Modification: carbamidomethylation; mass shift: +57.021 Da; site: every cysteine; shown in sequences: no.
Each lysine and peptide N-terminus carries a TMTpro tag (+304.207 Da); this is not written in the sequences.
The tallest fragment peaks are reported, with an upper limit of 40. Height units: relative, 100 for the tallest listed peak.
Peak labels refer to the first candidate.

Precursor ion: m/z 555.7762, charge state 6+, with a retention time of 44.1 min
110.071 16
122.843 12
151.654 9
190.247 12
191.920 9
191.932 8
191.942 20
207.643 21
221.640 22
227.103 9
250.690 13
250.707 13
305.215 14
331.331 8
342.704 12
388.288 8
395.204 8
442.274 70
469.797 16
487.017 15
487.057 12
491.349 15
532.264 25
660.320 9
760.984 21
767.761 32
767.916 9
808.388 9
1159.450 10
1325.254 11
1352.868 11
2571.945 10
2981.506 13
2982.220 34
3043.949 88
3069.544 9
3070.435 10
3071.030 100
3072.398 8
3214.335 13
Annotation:
395.204	y3 +YGR
532.264	y4 +H
660.320	y5 +Q
442.274	b1 +H
221.640	b1++
342.704	b3++ +IE
110.071	imm(H)
305.215	cleaved tag
What it could be: {"HIEPELAGRDS[Phospho]PVRAEM[Oxidation]PGNLQHYGR": "60%"}

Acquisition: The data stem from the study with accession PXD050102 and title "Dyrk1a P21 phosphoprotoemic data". Organism: Mus musculus. The sample: material: whole brain; time: postnatal day 21; extract: phosphopeptide immunoaffinity enrichment. The protease here was trypsin. Acquired on Orbitrap Fusion with HCD.